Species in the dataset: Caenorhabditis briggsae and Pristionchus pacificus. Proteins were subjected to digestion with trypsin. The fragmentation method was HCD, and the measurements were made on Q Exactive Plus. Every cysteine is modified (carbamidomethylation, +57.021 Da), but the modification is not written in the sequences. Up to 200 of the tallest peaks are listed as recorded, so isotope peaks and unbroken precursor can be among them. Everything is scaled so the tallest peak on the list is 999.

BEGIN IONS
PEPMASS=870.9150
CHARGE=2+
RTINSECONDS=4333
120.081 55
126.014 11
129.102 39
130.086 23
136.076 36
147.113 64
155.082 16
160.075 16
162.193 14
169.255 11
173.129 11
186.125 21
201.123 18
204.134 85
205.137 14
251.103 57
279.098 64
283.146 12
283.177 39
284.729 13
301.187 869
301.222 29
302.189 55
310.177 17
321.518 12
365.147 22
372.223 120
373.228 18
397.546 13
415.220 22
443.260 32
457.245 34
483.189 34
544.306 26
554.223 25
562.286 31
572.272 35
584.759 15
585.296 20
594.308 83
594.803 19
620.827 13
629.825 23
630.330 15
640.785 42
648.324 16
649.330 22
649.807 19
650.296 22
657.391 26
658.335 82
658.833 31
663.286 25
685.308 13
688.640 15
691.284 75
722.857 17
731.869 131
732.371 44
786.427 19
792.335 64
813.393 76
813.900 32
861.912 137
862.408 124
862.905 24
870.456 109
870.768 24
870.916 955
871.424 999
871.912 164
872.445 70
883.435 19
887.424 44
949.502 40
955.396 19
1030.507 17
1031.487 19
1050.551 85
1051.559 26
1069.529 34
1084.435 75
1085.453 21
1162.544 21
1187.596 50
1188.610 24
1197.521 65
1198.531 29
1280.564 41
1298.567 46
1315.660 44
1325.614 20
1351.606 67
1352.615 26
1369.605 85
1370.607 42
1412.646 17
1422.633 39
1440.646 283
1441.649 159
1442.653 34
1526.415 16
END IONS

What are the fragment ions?
y1 147.113, y2 204.134, y3 301.187, y4 372.223, y5 443.260, y6 544.306, y7 657.391, y8 786.427, y9 949.502, y10 1050.551, y11 1187.596, y11++ 594.308, y12++ 629.825, y13 1315.660, y13++ 658.335, y14++ 731.869, y15++ 813.393, b2 279.098, b4 483.189, b5 554.223, b6 691.284, b7 792.335, b8 955.396, b9 1084.435, b10 1197.521, b11 1298.567, b12 1369.605, b12++ 685.308, b13 1440.646, y1-H2O 129.102, y1-NH3 130.086, y2-H2O 186.125, y3-H2O 283.177, y11-H2O++ 585.296, y12-H2O++ 620.827, y13-H2O++ 649.330, y14-H2O++ 722.857, b11-H2O 1280.564, b11-H2O++ 640.785, b12-H2O 1351.606, b13-H2O 1422.633, a2 251.103, a6 663.286, a13 1412.646, parent-H2O++ 861.912, parent++ 870.916, PG internal 155.082, ELTA internal 415.220, imm(F) 120.081, imm(Y) 136.076, y2 13C 205.137, y3 13C 302.189, y4 13C 373.228, y12++ 13C 630.330, y13++ 13C 658.833, y14++ 13C 732.371, y15++ 13C 813.900, parent-H2O++ 13C 862.408, parent-H2O++ 13C2 862.905, parent++ 13C 871.424, y10 13C 1051.559, b10 13C 1198.531, b12-H2O 13C 1352.615, b12 13C 1370.607, b13 13C 1441.649, b13 13C2 1442.653

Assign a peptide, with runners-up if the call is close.
DYFGAHTYELTAAPGK
Confidence: 99%

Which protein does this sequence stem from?
6-phosphogluconate dehydrogenase, decarboxylating (WBGene00093710, A0A2A6BDU8, Pristionchus pacificus), residues 1395 to 1410.